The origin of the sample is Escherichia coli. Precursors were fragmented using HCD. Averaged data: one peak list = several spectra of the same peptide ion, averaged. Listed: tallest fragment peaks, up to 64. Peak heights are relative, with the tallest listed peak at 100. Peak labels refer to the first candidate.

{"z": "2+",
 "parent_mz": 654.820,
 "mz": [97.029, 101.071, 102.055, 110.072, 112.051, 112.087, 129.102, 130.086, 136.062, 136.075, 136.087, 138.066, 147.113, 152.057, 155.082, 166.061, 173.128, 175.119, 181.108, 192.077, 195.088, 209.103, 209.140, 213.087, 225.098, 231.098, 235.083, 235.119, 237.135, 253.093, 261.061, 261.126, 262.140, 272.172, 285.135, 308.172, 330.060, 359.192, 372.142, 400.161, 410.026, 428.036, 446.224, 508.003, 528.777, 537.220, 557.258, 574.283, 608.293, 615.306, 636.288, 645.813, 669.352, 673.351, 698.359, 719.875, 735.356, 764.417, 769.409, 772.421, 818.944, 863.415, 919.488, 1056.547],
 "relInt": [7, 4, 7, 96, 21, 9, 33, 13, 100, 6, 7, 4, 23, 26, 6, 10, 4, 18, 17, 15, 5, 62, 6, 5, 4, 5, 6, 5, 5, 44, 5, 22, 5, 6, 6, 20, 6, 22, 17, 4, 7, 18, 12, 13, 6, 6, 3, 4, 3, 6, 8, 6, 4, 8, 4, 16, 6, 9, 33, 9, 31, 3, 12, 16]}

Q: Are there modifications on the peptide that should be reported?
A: No reportable modification.

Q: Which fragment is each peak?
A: 147.113 -> y1 +K, 262.140 -> y2 +D, 359.192 -> y3 +P, 446.224 -> y4 +S, 574.283 -> y5 +Q, 673.351 -> y6 +V, 772.421 -> y7 +V, 919.488 -> y8 +F, 1056.547 -> y9 +H, 528.777 -> y9 2+, 253.093 -> b2 +HD, 537.220 -> b4 +HF, 636.288 -> b5 +V, 735.356 -> b6 +V, 863.415 -> b7 +Q, 129.102 -> y1-H2O, 130.086 -> y1-NH3, 557.258 -> y5-NH3, 235.083 -> b2-H2O, 372.142 -> b3-H2O, 225.098 -> a2, 608.293 -> a5, 645.813 -> p-H2O 2+, 400.161 -> internal-DHF, 101.071 -> immonium Q, 110.072 -> immonium H

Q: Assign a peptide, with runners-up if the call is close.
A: HDHFVVQSPDK (confidence 0.99)

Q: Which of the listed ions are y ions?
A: y1, y2, y3, y4, y5, y6, y7, y8 and y9.

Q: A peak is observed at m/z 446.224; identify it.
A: The ion y4 accounts for m/z 446.224: the last 4 residues (SPDK), charge 1+.